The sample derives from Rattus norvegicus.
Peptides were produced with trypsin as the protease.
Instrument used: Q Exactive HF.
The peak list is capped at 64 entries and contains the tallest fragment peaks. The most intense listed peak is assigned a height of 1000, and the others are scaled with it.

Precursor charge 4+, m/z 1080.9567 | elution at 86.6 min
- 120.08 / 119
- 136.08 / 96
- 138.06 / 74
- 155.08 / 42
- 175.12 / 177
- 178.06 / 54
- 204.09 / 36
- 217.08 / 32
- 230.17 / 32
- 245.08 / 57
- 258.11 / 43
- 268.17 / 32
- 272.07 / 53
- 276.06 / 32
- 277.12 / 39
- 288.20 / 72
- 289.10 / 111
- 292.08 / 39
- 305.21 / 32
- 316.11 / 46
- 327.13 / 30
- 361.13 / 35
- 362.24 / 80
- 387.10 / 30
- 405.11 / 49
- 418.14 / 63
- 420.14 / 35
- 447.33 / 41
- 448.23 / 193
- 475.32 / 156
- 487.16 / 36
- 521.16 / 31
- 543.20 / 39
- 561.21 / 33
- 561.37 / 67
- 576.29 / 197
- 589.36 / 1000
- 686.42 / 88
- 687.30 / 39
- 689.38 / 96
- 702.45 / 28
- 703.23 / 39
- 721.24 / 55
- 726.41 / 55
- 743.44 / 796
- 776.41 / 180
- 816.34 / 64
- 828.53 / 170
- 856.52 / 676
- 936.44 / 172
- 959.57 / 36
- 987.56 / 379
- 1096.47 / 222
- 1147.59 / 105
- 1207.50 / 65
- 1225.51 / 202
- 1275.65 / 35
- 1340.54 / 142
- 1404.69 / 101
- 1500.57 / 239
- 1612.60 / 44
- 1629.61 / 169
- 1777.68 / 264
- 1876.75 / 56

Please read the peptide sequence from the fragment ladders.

The precursor sits at m/z 1080.9567 with charge 4+, so the neutral mass is 4319.798 Da.

y ions in order from the C-terminus, measured from water plus a proton (19.018):
y1 175.12: +156.10 = R
y2 288.20: +113.08 = L/I
y3 448.23: +160.03 = C(+57.02)
y4 576.29: +128.06 = Q
y5 689.38: +113.09 = L/I
y6 776.41: +87.03 = S
y7 936.44: +160.03 = C(+57.02)
y8 1096.47: +160.03 = C(+57.02)
y9 1225.51: +129.04 = E
y10 1340.54: +115.03 = D
y11 1500.57: +160.03 = C(+57.02)
y12 1629.61: +129.04 = E
From the final y ion to the whole peptide (MH+): 2691.19 = an unassigned stretch

Take a proton (1.007) as the start and read the b series from the N-terminus:
b1 362.24: +361.23 = G with the terminal +304.21
b2 475.32: +113.08 = L/I
b3 589.36: +114.04 = N
b4 686.42: +97.06 = P
b5 743.44: +57.02 = G
b6 856.52: +113.08 = L/I
b7 987.56: +131.04 = M
b8 1147.59: +160.03 = C(+57.02)
b9 1275.65: +128.06 = Q
b10 1404.69: +129.04 = E

Between the cleavages of b 1404.69 and y 1629.61, by the precursor mass: 1287.51 = an unassigned stretch

Sequence with mass gaps: [TMTpro]-GLNPGLMC[Carbamidomethyl]QE[1287.51 Da]EC[Carbamidomethyl]DEC[Carbamidomethyl]C[Carbamidomethyl]SLQC[Carbamidomethyl]LR. Each L may be isoleucine.

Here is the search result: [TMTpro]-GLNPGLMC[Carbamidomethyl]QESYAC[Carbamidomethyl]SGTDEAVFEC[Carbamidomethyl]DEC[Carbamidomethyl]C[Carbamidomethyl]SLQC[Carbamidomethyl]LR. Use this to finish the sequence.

1287.51 Da is SYAC[Carbamidomethyl]SGTDEAVF, whose residues add up to 1287.508.
Whole peptide: calculated 4319.799 Da, measured 4319.798.

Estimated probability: 99%
Explained peaks: {"175.12": "y1", "288.20": "y2", "448.23": "y3", "576.29": "y4", "689.38": "y5", "776.41": "y6", "936.44": "y7", "1096.47": "y8", "1225.51": "y9", "1340.54": "y10", "1500.57": "y11", "1629.61": "y12", "362.24": "b1", "475.32": "b2", "589.36": "b3", "686.42": "b4", "743.44": "b5", "856.52": "b6", "987.56": "b7", "1147.59": "b8", "1275.65": "b9", "1404.69": "b10", "1207.50": "y9-H2O", "1612.60": "y12-NH3", "726.41": "b5-NH3", "447.33": "a2", "561.37": "a3", "828.53": "a6", "959.57": "a7", "155.08": "PG internal", "217.08": "ES internal", "245.08": "DE internal", "258.11": "QE internal", "268.17": "PGL internal", "276.06": "C[Carbamidomethyl]D internal", "277.12": "FE internal", "289.10": "C[Carbamidomethyl]Q internal", "292.08": "MC[Carbamidomethyl] internal", "316.11": "DEA internal", "361.13": "SGTD internal", "387.10": "EC[Carbamidomethyl]D-H2O internal", "405.11": "EC[Carbamidomethyl]D internal", "418.14": "C[Carbamidomethyl]QE internal", "420.14": "MC[Carbamidomethyl]Q internal", "687.30": "PGLMC[Carbamidomethyl]Q internal", "120.08": "immonium F", "136.08": "immonium Y", "305.21": "whole tag"}